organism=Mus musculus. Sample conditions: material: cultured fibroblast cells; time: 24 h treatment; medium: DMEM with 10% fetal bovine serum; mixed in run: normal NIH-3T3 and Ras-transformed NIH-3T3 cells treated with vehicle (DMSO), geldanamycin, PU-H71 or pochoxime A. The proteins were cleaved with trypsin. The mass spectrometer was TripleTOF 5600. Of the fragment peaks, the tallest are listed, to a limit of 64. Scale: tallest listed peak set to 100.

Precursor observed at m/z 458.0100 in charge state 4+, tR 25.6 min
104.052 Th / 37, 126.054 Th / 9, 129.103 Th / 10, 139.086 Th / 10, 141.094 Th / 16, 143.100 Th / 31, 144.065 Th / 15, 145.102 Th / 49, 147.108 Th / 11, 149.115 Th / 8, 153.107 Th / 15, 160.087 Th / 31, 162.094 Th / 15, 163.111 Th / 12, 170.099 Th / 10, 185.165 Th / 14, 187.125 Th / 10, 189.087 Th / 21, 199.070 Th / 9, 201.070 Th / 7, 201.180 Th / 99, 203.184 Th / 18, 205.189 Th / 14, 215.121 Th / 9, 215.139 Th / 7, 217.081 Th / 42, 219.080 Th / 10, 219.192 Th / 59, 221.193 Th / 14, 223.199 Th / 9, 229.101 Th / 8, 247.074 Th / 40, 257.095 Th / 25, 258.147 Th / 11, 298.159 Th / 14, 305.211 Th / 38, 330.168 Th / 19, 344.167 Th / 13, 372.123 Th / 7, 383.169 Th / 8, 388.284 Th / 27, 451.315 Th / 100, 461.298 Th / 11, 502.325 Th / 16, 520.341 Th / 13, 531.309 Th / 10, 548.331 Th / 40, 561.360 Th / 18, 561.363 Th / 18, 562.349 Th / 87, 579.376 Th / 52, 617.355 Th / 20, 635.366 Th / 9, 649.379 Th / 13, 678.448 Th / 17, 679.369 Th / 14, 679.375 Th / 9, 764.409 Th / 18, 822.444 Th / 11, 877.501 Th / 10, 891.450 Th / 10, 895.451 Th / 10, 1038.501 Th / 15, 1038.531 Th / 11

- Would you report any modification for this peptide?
  Yes, this peptide has acetylation on the N-terminus, an iTRAQ 8-plex tag on K4 and an iTRAQ 8-plex tag on K10.

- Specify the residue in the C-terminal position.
  Lysine, written K.

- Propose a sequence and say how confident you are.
  [Acetyl]-TMDK[iTRAQ8plex]SELVQK[iTRAQ8plex] [0.99]

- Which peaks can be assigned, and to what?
  immonium M 104.05
b1 144.07
b2-H2O 257.10
intact tag 305.21
b3-H2O 372.12
y1 451.32
y2-H2O 561.36
y2-NH3 562.35
y2 579.38
internal DK[iTRAQ8plex]S-H2O 617.36
internal DK[iTRAQ8plex]S 635.37
internal K[iTRAQ8plex]SE 649.38
y3 678.45
internal MDK[iTRAQ8plex] 679.38
internal DK[iTRAQ8plex]SE 764.41
b4 822.44
b5-H2O 891.45
b6 1038.50

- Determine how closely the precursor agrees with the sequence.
  Using the theoretical m/z of 458.0129, one obtains an error of -6.4 ppm.

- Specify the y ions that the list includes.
  y1, y2 and y3.

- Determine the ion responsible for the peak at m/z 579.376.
  The ion observed at m/z 579.376 is y2. It represents the last 2 residues (QK), charge 1+.